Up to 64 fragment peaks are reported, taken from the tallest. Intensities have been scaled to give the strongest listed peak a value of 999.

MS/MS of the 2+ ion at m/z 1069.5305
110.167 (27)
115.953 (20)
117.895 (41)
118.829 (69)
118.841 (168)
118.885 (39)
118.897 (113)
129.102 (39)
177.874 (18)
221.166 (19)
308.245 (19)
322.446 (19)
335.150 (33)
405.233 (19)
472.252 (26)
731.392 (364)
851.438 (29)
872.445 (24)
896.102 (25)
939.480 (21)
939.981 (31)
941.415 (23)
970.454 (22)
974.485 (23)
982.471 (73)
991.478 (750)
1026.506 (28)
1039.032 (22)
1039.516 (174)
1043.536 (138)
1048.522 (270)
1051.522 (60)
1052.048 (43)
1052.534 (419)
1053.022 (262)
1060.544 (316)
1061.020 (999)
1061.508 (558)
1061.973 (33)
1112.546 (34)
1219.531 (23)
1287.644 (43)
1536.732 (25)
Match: RVSELHEFNPMLGHRGCR 90%
PTMs: none | Calculated monoisotopic mass: 2137.0422 Da | Precursor mass error: +2.0 ppm | Intensity explained: 36% | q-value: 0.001 | Protein: Pyruvate, phosphate dikinase (Amuc_1974, B2UNS1) | Protein's organism: Akkermansia muciniphila | Neutral mass: 2137.046 Da | Order not fixed by the main ion series: V2-E4, L5-E7, F8-N9, P10-R15, G16-C17
Peaks accounted for: 335.150 [y3]; 1026.506 [y9]; 991.478 [y17++]; 472.252 [b4]; 851.438 [b7]; 1112.546 [b9]; 982.471 [b17++]; 1061.020 [p-NH3++]

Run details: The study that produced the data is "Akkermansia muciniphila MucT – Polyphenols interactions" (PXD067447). Organism: Akkermansia muciniphila ATCC BAA-835. The digesting enzyme was trypsin. Recorded with HCD fragmentation (instrument: Orbitrap Exploris 480).